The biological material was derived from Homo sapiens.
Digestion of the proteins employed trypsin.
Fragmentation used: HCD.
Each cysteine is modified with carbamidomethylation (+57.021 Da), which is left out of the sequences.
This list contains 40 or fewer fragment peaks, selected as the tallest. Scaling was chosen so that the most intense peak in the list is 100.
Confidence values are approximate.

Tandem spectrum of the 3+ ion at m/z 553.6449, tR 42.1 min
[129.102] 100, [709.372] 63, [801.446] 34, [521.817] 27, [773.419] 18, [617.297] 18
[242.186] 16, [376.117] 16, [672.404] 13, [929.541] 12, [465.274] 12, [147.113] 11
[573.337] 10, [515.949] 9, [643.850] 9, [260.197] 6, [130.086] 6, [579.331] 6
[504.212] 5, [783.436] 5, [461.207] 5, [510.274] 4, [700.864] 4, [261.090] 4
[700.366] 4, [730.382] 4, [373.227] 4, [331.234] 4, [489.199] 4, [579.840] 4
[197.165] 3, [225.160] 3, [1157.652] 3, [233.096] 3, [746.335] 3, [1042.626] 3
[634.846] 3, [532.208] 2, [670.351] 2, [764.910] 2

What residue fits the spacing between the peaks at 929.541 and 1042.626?
The step is 113.085; leucine or isoleucine (L/I) has residue mass 113.084 and matches it.

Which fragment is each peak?
147.113 y1 +K; 260.197 y2 +L; 331.234 y3 +A; 573.337 y5 +NQ; 672.404 y6 +V; 801.446 y7 +E; 929.541 y8 +K; 465.274 y8++; 1042.626 y9 +I; 521.817 y9++; 1157.652 y10 +D; 579.331 y10++; 643.850 y11++ +E; 709.372 y12++ +M; 773.419 y13++ +K; 515.949 y13+++; 242.186 b2 +LK; 373.227 b3 +M; 617.297 b5 +ED; 730.382 b6 +I; 700.366 b12++; 129.102 y1-H2O; 130.086 y1-NH3; 783.436 y7-H2O; 634.846 y11-H2O++; 700.864 y12-NH3++; 764.910 y13-NH3++; 225.160 b2-NH3; 233.096 internal ME-CO; 261.090 internal ME; 376.117 internal MED; 489.199 internal MEDI; 504.212 internal KMED

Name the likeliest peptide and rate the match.
LKMEDIKEVNQALK (confidence 0.99)